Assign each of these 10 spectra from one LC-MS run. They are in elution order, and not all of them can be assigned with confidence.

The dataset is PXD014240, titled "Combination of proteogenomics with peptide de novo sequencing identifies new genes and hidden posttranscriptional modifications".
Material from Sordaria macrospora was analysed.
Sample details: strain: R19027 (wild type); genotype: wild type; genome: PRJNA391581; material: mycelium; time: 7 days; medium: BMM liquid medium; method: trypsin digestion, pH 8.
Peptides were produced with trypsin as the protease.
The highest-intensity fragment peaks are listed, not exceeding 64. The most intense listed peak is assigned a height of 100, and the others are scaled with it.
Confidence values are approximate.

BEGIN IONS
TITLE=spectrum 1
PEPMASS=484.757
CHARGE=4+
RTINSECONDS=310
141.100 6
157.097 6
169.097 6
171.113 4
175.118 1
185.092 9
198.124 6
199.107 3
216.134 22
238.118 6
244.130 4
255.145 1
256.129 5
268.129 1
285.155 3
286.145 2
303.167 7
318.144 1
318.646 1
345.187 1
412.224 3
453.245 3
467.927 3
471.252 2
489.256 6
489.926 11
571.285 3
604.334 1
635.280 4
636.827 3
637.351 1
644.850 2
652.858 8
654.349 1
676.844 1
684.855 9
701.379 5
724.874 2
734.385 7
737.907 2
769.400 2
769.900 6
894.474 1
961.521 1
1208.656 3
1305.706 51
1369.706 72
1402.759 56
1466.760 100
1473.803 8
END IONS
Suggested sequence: SKSPAPPGTRPPKPESM[Oxidation]R (90%)
Bonds covered: 6 of 17; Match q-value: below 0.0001; Protein's organism: Sordaria macrospora; Observed mass: 1934.999 Da
Matched peaks:
m/z 175.118: y1
m/z 635.280: y5
m/z 318.144: y5(2+)
m/z 684.855: y12(2+)
m/z 489.256: y13(3+)
m/z 216.134: b2
m/z 303.167: b3
m/z 471.252: b5
m/z 345.187: y3-CH4SO
m/z 571.285: y5-CH4SO
m/z 286.145: y5-CH4SO(2+)
m/z 652.858: y12-CH4SO(2+)
m/z 724.874: y13-NH3(2+)
m/z 198.124: b2-H2O
m/z 199.107: b2-NH3
m/z 285.155: b3-H2O
m/z 453.245: b5-H2O
m/z 961.521: b10-H2O

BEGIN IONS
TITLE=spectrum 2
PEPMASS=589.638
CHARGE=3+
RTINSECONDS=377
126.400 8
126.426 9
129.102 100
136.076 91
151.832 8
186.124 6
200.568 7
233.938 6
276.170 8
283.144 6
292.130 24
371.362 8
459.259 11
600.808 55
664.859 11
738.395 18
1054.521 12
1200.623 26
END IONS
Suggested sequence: AGYFKPEAC[Carbamidomethyl]RKPSAGK (90%)
Bonds covered: 4 of 15; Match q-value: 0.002; Protein's organism: Sordaria macrospora; Observed mass: 1765.892 Da
Matched peaks:
m/z 459.259: y5
m/z 1200.623: y11
m/z 600.808: y11(2+)
m/z 664.859: y12(2+)
m/z 738.395: y13(2+)
m/z 292.130: b3
m/z 129.102: y1-H2O
m/z 186.124: y2-H2O
m/z 276.170: internal FK
m/z 136.076: imm. Y

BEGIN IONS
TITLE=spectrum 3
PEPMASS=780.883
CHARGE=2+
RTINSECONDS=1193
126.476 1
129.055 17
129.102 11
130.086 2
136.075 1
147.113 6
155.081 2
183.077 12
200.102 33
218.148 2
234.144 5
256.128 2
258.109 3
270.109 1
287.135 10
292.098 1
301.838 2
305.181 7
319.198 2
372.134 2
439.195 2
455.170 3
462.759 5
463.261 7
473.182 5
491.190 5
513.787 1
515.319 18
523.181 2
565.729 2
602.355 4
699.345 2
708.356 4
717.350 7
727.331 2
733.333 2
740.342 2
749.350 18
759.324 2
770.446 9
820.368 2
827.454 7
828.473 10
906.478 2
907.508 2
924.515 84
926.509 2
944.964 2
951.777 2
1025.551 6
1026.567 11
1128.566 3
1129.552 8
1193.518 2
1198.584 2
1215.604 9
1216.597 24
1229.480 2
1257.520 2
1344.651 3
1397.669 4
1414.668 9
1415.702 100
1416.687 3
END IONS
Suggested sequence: not identified
Observed mass: 1559.751 Da

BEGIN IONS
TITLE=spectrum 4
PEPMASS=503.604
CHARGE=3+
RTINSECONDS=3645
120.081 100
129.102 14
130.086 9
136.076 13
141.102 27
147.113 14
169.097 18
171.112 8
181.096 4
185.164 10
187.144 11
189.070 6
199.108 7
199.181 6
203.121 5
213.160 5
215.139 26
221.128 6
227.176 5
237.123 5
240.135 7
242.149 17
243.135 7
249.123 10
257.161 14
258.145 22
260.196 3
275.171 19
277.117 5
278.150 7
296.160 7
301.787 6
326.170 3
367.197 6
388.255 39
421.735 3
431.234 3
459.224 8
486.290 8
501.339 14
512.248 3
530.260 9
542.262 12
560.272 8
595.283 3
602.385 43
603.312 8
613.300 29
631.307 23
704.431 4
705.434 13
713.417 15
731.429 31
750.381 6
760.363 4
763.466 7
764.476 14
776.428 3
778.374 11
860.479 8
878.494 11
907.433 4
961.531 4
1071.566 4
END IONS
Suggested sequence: none found
Observed mass: 1507.790 Da

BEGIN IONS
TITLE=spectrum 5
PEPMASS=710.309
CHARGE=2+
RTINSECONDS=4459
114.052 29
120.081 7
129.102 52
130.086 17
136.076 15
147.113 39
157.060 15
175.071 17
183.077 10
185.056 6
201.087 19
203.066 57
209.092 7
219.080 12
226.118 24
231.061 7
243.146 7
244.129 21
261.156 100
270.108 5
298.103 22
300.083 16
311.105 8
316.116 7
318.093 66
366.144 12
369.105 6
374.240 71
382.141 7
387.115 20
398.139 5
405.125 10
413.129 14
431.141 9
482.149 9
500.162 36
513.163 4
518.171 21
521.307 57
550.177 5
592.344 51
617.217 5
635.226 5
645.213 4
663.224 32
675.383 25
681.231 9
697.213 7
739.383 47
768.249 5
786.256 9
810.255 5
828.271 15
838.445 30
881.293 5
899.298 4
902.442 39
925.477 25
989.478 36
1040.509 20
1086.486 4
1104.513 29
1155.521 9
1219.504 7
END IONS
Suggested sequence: unknown
Observed mass: 1418.603 Da

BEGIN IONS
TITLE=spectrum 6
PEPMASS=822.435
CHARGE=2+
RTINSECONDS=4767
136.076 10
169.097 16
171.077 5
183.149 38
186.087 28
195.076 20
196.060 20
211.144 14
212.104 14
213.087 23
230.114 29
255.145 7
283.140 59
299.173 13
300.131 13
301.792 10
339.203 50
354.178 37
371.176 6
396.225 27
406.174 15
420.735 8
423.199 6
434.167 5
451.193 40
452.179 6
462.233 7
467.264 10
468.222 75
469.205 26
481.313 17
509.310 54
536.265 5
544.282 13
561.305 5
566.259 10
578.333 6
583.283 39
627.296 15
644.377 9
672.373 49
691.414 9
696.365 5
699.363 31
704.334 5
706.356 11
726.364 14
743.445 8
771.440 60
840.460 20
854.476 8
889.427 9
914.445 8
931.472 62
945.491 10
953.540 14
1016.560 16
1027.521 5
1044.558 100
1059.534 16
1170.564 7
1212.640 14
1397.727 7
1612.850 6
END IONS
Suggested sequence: unassigned
Observed mass: 1642.855 Da

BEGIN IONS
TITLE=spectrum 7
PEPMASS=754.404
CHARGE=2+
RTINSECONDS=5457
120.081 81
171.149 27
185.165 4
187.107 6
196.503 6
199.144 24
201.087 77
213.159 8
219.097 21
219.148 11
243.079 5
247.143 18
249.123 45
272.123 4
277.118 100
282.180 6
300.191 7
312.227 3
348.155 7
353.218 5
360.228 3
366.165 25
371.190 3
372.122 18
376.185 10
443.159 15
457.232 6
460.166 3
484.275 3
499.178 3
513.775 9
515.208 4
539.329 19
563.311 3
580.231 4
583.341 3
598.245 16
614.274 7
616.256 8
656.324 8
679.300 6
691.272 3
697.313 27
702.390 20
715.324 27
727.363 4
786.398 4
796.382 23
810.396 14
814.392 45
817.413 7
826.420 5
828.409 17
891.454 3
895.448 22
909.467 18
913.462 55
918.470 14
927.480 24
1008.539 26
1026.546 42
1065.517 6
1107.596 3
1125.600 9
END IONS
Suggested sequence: not identified
Observed mass: 1506.793 Da

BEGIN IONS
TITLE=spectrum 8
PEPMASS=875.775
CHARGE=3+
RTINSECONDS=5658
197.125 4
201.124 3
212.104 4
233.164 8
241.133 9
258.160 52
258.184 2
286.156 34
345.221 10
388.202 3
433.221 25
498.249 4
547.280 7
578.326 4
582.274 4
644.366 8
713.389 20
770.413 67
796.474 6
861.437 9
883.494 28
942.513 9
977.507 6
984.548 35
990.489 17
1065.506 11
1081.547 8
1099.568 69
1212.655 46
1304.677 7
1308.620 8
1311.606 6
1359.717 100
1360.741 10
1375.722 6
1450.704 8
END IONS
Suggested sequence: no confident match
Observed mass: 2624.303 Da

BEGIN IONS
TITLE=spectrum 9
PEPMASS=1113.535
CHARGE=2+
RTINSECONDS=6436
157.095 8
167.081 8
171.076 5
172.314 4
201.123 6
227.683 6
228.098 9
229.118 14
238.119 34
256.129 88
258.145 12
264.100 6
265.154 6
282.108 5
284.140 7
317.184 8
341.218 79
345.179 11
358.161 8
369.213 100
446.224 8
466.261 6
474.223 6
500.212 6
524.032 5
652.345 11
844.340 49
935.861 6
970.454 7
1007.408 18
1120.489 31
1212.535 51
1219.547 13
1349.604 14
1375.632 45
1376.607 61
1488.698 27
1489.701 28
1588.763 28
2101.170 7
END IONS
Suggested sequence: no confident match
Observed mass: 2225.055 Da

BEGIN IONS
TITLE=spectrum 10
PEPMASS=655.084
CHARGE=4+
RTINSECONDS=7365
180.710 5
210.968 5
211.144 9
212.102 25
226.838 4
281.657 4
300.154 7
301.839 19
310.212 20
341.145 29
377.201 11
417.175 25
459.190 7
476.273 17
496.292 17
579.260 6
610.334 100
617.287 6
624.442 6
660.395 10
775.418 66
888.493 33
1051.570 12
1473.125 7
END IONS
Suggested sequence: unidentified
Observed mass: 2616.307 Da